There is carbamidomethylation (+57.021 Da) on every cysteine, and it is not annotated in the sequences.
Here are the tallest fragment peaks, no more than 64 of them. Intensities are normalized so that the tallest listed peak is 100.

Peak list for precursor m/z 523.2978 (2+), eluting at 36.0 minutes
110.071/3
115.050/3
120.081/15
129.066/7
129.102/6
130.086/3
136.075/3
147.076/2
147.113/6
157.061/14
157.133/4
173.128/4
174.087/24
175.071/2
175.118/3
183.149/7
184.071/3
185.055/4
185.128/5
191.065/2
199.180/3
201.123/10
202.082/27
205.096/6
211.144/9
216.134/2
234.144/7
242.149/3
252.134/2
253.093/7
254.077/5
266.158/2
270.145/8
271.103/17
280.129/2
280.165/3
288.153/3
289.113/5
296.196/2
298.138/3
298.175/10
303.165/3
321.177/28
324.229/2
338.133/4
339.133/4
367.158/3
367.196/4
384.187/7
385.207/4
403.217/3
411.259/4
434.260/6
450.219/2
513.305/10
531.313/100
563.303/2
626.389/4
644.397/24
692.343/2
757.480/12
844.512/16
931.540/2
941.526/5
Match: NSSLLPLSSK
Posterior probability: 99%
Not ruled out: none
Modified residues: none
Elemental formula: C45H80N12O16
Precursor error: -0.5 ppm
Share of listed intensity explained: 79%
Cleavages seen: 9 of 9
Observed mass: 1044.581 Da
Stretches of unproven order: none
Assignments:
ion	m/z
y5	531.313
y3	321.177
b2	202.082
a2	174.087
y6	644.397
b3-18	271.103
y8	844.512
int SS-18	157.061
y7	757.480
int SL	201.123
int PLS	298.175
y5-18	513.305
int LP	211.144
int SSL-18	270.145
y2	234.144
int LP-28	183.149
b4-18	384.187
y1	147.113
y4	434.260
y1-18	129.102
b3	289.113
b2-17	185.055
int PLSS	385.207
int SL-28	173.128
int SLLP	411.259
y6-18	626.389
int PLS-18	280.165
y3-18	303.165
b2-18	184.071
int SSL	288.153
y1-17	130.086
y5^2	266.158
y9	931.540
int LLP	324.229
y2-18	216.134
int SS	175.071
int SS-28	147.076

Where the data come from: Conditions of this sample: run type: standard. Ions fragmented via HCD. Material: synthetic peptides.